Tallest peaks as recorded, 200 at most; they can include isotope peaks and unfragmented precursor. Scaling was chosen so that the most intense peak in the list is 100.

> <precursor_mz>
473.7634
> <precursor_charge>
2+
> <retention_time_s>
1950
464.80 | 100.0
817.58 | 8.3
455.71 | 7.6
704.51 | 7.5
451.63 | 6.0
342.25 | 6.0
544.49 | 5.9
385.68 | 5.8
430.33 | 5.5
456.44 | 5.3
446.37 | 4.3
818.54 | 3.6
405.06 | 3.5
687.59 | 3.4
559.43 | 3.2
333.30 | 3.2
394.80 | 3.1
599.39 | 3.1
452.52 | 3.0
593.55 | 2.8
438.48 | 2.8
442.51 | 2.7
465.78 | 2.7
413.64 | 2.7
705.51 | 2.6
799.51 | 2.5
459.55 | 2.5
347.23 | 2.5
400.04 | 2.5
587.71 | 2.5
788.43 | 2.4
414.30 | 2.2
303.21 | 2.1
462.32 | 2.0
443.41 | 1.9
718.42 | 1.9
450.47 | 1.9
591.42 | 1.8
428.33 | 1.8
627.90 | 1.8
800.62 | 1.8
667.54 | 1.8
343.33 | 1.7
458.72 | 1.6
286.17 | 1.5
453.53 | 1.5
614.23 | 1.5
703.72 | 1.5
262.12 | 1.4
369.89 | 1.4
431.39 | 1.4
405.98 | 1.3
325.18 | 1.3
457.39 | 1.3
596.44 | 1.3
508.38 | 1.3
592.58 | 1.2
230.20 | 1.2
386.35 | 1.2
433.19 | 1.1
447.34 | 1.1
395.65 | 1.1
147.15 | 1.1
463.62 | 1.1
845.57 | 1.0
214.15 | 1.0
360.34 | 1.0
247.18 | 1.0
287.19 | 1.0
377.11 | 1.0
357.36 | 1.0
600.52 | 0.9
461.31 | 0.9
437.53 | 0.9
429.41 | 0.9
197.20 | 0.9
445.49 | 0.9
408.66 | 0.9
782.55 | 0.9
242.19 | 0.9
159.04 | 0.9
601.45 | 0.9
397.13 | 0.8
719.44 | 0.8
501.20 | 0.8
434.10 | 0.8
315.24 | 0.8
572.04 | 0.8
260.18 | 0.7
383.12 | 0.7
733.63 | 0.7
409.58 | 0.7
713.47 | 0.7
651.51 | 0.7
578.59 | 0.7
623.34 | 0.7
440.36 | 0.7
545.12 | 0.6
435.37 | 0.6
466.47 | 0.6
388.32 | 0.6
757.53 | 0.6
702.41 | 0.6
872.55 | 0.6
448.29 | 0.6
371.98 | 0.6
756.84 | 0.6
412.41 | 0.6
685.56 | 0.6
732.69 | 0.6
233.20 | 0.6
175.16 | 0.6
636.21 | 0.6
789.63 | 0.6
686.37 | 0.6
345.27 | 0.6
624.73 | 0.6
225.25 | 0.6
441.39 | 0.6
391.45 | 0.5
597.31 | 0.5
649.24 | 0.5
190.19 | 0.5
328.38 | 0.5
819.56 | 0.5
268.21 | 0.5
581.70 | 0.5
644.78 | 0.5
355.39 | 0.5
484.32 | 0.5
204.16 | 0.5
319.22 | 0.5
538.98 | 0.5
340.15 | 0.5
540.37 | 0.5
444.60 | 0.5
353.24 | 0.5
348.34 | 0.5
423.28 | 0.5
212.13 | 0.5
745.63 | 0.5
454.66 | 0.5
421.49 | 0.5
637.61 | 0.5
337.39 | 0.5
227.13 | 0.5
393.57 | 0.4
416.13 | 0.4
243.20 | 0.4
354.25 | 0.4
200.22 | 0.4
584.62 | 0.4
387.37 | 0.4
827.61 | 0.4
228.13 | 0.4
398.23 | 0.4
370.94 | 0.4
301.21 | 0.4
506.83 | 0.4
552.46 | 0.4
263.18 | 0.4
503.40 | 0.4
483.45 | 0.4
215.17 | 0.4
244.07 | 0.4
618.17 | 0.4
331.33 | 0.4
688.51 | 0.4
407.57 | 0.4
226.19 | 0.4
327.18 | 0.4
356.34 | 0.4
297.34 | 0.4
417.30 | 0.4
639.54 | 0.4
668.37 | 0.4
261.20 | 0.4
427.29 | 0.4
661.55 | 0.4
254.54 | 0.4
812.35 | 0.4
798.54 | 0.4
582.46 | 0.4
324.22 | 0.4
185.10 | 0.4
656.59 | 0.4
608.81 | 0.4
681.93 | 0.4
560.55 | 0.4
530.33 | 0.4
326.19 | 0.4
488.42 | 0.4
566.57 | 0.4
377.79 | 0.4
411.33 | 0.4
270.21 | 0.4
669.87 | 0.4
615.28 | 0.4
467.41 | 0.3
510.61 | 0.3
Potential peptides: {"TGTQLLADK": "almost certain"}
Modified residues: none | Elemental formula: C40H71N11O15 | Precursor error: -0.9 ppm | Cleavages seen: 5 of 8 | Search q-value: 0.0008 | Taxon: Bacillus subtilis | Neutral mass: 945.512 Da | Residues the ladder does not order: T1-G2, A7-K9
Annotation:
| m/z | ion |
|---|---|
| 333.30 | y(3)+ |
| 394.80 | y(7)++ |
| 446.37 | y(4)+ |
| 447.34 | y(4)+ 13C |
| 464.80 | precursor-H2O++ |
| 559.43 | y(5)+ |
| 560.55 | y(5)+ 13C |
| 687.59 | y(6)+ |
| 688.51 | y(6)+ 13C |
| 788.43 | y(7)+ |
| 789.63 | y(7)+ 13C |

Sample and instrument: Biological source: Bacillus subtilis subsp. subtilis str. 168. Sample details: strain: 168 trp+; material: cells; extract: Lys-C digest; method: LTQ Orbitrap Elite, CID. Spectra were acquired by CID fragmentation. Fragment masses are of low resolution, good to about 0.5 m/z.